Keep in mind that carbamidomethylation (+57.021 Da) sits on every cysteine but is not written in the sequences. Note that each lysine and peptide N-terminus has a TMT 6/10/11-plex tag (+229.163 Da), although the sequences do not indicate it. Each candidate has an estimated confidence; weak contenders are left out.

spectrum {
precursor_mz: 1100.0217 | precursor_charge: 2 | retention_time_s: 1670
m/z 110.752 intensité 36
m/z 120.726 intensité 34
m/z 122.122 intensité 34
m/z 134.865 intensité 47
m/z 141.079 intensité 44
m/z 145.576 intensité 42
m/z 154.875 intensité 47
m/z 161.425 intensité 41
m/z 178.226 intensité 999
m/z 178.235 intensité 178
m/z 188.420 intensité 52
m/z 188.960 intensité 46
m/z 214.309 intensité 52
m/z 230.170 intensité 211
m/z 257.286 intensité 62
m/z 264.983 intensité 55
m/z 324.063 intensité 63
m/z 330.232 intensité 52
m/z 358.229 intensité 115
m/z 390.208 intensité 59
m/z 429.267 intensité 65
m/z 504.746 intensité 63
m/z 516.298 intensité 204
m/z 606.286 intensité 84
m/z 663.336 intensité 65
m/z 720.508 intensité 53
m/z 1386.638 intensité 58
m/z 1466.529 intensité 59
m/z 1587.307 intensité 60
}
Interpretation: QASLQSENTEFESESQR
Match confidence: probable, 90%
Modified residues: only the fixed ones
Elemental formula: C87[13C]4H144N25[15N]O37
Monoisotopic mass: 2198.0290 Da
Error: -0.1 ppm
Matched intensity: 27%
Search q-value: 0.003
Neutral mass: 2198.029 Da
Residues the ladder does not order: L4-E12, S13-E14, S15-R17
Assignments:
ion	m/z
tag ion	230.170
a1	330.232
b1	358.229
y3	390.208
b2	429.267
b3	516.298
y5	606.286

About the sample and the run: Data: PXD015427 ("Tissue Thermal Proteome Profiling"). Sample source (organism): Rattus norvegicus. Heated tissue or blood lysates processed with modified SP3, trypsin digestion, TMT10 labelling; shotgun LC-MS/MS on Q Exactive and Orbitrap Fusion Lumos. The proteins had been digested by trypsin. Ions fragmented via HCD.